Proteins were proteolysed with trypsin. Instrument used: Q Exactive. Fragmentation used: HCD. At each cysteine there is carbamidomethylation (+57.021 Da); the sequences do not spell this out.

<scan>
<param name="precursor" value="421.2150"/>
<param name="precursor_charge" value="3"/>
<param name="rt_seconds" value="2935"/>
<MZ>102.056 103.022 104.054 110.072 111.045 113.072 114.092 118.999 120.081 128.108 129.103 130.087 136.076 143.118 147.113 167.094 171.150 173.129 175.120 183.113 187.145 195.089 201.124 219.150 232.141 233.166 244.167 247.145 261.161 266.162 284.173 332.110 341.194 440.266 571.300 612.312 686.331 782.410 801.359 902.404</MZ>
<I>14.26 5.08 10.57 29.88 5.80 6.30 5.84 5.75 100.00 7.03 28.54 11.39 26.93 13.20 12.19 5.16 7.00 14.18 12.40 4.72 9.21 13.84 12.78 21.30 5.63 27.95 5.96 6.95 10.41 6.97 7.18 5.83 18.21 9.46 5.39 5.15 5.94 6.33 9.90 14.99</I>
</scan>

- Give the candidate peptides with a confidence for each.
  LFVTDDMVGHK
How sure: 0.99
Other possibilities: none

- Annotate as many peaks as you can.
  104.054 → imm M
110.072 → imm H
120.081 → imm F
129.103 → y1-H2O
130.087 → y1-NH3
147.113 → y1
167.094 → int(GH-CO)
173.129 → int(VT-CO)
183.113 → int(VT-H2O)
195.089 → int(GH)
201.124 → int(VT)
219.150 → int(FV-CO)
233.166 → a2
247.145 → int(FV)
261.161 → b2
266.162 → y2-H2O
284.173 → y2
332.110 → int(TDD)
341.194 → y3
440.266 → y4
571.300 → y5
686.331 → y6
801.359 → y7
902.404 → y8

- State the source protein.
  Small ribosomal subunit protein uS19 (rpsS, Q1Q153, Kuenenia stuttgartiensis), residues 61 to 71 (other genes whose proteins hold it: 1).